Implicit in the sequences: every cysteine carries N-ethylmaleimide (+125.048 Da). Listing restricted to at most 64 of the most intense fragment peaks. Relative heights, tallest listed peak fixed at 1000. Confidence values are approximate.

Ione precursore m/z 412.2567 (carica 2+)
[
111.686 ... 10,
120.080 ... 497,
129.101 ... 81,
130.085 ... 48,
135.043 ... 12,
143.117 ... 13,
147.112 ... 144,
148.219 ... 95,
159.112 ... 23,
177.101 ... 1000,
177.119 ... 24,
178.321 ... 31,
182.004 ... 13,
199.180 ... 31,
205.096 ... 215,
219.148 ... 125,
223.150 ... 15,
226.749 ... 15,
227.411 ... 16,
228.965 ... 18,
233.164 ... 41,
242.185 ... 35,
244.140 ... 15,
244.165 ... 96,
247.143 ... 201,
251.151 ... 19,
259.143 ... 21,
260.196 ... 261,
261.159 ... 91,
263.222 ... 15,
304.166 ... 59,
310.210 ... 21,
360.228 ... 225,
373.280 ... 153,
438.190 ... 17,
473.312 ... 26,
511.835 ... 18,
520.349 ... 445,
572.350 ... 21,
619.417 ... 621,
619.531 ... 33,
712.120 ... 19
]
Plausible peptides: {"GFVFLLK": 0.98}
PTMs: none | Calculated mass: 822.5004 Da | Explained intensity: 88% | Bonds covered: 5 of 6 | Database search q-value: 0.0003 | Order not fixed by the main ion series: G1-F2
Peak identities:
* 147.11 = y1
* 260.20 = y2
* 373.28 = y3
* 520.35 = y4
* 619.42 = y5
* 310.21 = y5²⁺
* 205.10 = b2
* 304.17 = b3
* 129.10 = y1-H2O
* 130.09 = y1-NH3
* 242.19 = y2-H2O
* 177.10 = a2
* 219.15 = int(FV-CO)
* 233.16 = int(FL-CO)
* 247.14 = int(FV)
* 261.16 = int(FL)
* 360.23 = int(VFL)
* 473.31 = int(VFLL)
* 120.08 = immonium F

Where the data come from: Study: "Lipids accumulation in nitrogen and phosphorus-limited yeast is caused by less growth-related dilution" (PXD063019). Species in the dataset: Yarrowia lipolytica and Rhodotorula toruloides. The sample: strain: IFO0880; material: cells; method: label-free data-dependent acquisition, Orbitrap Fusion Lumos. Digest: trypsin. The spectra were recorded with HCD fragmentation.